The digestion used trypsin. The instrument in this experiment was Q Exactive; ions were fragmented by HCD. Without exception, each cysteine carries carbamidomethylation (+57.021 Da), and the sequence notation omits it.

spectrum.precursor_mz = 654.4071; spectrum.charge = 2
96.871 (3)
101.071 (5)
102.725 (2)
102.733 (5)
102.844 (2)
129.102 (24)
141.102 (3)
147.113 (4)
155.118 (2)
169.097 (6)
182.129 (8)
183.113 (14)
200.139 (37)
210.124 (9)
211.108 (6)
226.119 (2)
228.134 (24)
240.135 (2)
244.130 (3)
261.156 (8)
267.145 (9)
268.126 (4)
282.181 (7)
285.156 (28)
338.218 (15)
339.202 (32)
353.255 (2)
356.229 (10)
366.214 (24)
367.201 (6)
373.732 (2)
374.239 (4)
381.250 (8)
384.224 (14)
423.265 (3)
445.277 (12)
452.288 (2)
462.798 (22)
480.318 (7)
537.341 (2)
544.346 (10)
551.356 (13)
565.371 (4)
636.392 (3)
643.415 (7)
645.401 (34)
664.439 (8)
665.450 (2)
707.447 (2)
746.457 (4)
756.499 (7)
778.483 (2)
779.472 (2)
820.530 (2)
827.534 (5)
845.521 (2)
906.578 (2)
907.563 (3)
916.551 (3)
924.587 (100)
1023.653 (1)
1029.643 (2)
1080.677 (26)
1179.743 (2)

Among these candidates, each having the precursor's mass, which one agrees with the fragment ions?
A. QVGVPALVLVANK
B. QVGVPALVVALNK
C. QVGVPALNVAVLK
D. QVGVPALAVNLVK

It's B: QVGVPALVVALNK. How many b and y ions does each candidate match? 14 for A, 16 for B, 12 for C and 12 for D.

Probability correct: 0.99
Annotation: y9 at 924.587 | a2 at 200.139 | precursor-H2O++ at 645.401 | b3 at 285.156 | y11 at 1080.677 | y1-H2O at 129.102 | b4-H2O at 366.214 | b2 at 228.134 | y9++ at 462.798 | b4 at 384.224 | PALVVA internal at 551.356 | y4 at 445.277 | y5 at 544.346 | y3-H2O at 356.229 | b3-H2O at 267.145 | b2-H2O at 210.124 | y2 at 261.156 | VPAL internal at 381.250 | PAL internal at 282.181 | y6 at 643.415 | PALVV internal at 480.318 | y7 at 756.499 | PA internal at 169.097 | b2-NH3 at 211.108 | b4-NH3 at 367.201 | a1 at 101.071 | y8 at 827.534 | y3 at 374.239 | b8-H2O at 746.457 | y1 at 147.113 | b3-NH3 at 268.126 | y9-NH3 at 907.563 | PA-CO internal at 141.102 | y2-NH3 at 244.130 | b11-H2O at 1029.643 | b9-H2O at 845.521 | y12 at 1179.743 | y10 at 1023.653